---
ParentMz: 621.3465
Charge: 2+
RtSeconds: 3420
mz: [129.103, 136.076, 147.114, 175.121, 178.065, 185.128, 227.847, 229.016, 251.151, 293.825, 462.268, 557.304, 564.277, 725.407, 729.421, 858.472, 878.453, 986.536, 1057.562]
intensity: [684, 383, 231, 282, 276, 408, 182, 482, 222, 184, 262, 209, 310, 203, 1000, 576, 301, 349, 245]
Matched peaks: 175.121: y1; 185.128: b2; 462.268: y4; 729.421: y7; 858.472: y8; 986.536: y9; 1057.562: y10
Call: LAAQEGPLSLSR, probability 99%
Modifications: none; Chemical formula: C53H92N16O18; Calculated mass: 1240.6776 Da; Cleavages seen: 6 of 11; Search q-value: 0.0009; Protein match: Adenomatous polyposis coli protein 2 (APC2, O95996); Taxon: Homo sapiens; Observed mass: 1240.678 Da; Residues the ladder does not order: L1-A2, G6-L8, S9-S11

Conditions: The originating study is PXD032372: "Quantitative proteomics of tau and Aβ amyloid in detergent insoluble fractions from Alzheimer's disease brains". The sample comes from Homo sapiens. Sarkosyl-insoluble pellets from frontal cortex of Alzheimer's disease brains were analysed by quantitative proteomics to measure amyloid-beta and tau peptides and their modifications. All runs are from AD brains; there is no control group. Sample details: material: frontal cortex; clinical group: Alzheimer's disease. Enzyme used for proteolysis: trypsin. Acquired on Orbitrap Eclipse with HCD.